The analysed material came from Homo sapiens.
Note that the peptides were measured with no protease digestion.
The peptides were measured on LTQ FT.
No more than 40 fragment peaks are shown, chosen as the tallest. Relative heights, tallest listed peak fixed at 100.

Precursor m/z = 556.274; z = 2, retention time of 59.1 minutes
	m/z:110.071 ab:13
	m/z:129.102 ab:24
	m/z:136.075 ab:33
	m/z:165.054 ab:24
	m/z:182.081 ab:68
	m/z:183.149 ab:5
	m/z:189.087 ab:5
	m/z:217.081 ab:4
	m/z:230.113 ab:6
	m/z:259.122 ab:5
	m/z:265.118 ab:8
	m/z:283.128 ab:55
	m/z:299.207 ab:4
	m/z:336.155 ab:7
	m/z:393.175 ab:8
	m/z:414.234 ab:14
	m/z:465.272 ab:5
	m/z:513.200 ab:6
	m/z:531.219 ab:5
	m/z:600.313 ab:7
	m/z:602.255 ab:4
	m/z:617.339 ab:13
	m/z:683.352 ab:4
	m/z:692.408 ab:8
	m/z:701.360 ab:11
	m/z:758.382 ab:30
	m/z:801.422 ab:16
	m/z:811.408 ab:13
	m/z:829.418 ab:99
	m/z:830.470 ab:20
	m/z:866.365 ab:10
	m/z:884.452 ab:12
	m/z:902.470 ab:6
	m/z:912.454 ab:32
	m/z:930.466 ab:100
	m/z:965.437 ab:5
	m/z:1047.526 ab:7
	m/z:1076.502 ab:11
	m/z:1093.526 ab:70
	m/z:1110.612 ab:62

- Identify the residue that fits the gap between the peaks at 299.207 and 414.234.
  That is a gap of 115.027, so it matches aspartate (D) (residue mass 115.027).

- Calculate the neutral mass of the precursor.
  Evaluating 2 × (m/z − 1.00728) gives 1110.533 Da.

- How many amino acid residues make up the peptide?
  Number of residues: 10.

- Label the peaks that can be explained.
  y1 (182.081) | y2 (283.128) | b3 (299.207) | b4 (414.234) | b5 (600.313) | b6 (701.360) | b7 (758.382) | b8 (829.418) | b9 (930.466) | y2-H2O (265.118) | y3-H2O (336.155) | y4-H2O (393.175) | y8-H2O (866.365) | y9-H2O (965.437) | b6-H2O (683.352) | b8-H2O (811.408) | b9-H2O (912.454) | a8 (801.422) | a9 (902.470) | internal TGA (230.113) | imm(Y) (136.075)

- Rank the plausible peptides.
  KVADWTGATY 0.99

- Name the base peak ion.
  m/z 930.466 is due to b9, that is, the first 9 residues (KVADWTGAT), charge 1+.

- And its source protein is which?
  Eukaryotic translation initiation factor 3 subunit D (EIF3D, O15371), residues 41 to 50.

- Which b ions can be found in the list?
  b3, b4, b5, b6, b7, b8 and b9.